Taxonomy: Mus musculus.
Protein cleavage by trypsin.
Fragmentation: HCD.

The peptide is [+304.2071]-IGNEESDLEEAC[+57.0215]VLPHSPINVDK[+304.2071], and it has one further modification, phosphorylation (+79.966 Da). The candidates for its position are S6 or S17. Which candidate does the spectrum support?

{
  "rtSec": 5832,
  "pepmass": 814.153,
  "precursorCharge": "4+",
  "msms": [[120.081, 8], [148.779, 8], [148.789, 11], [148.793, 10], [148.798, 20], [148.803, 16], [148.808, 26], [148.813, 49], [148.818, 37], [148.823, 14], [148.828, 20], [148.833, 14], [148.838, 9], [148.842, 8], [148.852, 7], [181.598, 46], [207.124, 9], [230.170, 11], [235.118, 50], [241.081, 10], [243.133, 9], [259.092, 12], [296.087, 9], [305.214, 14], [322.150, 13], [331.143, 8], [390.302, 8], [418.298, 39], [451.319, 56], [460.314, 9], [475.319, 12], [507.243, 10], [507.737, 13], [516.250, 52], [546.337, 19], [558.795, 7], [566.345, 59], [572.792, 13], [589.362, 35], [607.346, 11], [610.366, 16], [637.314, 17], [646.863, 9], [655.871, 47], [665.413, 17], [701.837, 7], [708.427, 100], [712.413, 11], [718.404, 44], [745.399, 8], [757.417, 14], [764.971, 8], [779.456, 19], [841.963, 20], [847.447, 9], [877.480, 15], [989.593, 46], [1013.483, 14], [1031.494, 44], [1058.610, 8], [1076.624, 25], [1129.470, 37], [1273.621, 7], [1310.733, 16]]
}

y9++ at 655.871, y7 at 1076.624 and b7 at 1129.470 will fit S6 but will not fit S17. The site turns out to be S6: [+304.2071]-IGNEES[+79.9663]DLEEAC[+57.0215]VLPHSPINVDK[+304.2071].

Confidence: 0.99
Peak annotations: 207.124 [internal PH-CO], 235.118 [internal PH], 241.081 [internal EE-H2O], 243.133 [internal LE], 259.092 [internal EE], 305.214 [tag ion], 322.150 [internal PHS], 331.143 [internal AC[+57.0215]V], 390.302 [a1], 418.298 [b1], 451.319 [y1], 475.319 [b2], 566.345 [y2], 589.362 [b3], 607.346 [y8++], 646.863 [y9-H2O++], 655.871 [y9++], 665.413 [y3], 712.413 [y10++], 718.404 [b4], 779.456 [y4], 841.963 [y12++], 847.447 [b5], 877.480 [y13++], 989.593 [y6], 1031.494 [b7-H3PO4], 1058.610 [y7-H2O], 1076.624 [y7], 1129.470 [b7], 1273.621 [b9-H3PO4], 1310.733 [y9]